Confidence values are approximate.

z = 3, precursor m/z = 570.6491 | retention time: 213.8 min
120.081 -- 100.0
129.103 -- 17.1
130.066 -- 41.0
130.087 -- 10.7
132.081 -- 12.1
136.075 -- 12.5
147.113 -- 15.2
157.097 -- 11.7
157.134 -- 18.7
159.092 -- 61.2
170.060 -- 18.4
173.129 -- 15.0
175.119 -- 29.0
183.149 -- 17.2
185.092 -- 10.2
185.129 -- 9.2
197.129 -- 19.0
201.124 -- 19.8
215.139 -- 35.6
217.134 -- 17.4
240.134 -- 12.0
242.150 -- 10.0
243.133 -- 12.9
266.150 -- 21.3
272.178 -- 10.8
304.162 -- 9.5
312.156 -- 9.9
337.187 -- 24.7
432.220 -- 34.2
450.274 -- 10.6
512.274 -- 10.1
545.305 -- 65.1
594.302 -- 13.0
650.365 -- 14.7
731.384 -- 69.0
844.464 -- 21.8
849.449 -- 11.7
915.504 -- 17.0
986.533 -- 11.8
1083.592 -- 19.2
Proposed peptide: ELSLSPPAALWLQER (0.99)
PTMs: none; Share of listed intensity explained: 63%; Cleavages seen: 10 of 14; Organism: Homo sapiens
Ion assignments:
175.119 y1 +R
304.162 y2 +E
432.220 y3 +Q
545.305 y4 +L
731.384 y5 +W
844.464 y6 +L
915.504 y7 +A
986.533 y8 +A
1083.592 y9 +P
243.133 b2 +EL
312.156 b3-H2O
512.274 b5-H2O
215.139 a2
157.097 internal SP-CO
157.134 internal AL-CO
173.129 internal LS-CO
185.092 internal SP
185.129 internal AL
201.124 internal LS
240.134 internal PAA
242.150 internal LQ
266.150 internal PPA
337.187 internal PPAA
450.274 internal PPAAL
159.092 immonium W

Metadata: The sample analysed here came from Homo sapiens. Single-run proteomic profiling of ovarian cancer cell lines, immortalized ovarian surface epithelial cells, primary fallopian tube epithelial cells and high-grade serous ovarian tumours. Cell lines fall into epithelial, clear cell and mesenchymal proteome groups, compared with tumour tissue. Protease for the digest: trypsin. Fragmentation mode: HCD.